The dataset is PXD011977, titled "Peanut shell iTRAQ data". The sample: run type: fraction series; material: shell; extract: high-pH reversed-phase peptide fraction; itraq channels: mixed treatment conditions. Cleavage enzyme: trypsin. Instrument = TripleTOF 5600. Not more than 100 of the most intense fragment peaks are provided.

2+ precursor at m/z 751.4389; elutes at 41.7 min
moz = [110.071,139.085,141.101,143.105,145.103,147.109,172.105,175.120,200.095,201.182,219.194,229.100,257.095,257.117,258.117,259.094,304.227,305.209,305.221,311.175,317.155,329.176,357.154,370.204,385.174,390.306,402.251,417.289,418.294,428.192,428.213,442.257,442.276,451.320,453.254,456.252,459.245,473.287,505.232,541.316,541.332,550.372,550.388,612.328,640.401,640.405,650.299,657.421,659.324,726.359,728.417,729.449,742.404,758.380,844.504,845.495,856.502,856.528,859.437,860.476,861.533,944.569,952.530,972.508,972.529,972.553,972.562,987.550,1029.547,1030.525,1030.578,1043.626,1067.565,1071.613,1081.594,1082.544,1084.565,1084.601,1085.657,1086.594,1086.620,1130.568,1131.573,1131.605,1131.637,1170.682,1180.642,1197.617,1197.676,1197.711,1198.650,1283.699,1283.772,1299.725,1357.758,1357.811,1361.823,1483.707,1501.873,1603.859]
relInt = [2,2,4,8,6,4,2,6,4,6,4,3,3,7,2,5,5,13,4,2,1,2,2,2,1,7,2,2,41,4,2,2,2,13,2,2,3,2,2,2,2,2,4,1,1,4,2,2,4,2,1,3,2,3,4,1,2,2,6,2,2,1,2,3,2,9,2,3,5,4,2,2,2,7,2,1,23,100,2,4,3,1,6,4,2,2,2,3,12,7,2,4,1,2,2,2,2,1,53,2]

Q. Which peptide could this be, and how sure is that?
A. (itraq8)-IPMQAIANALR, 0.95

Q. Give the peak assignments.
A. 175.120 y1; 390.306 a1; 418.294 b1; 456.252 y4-NH3; 473.287 y4; 657.421 y6; 845.495 b5; 856.502 y8; 987.550 y9; 1067.565 y10-NH3; 1084.601 y10; 1197.676 b9-NH3

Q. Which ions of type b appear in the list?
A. b1 and b5.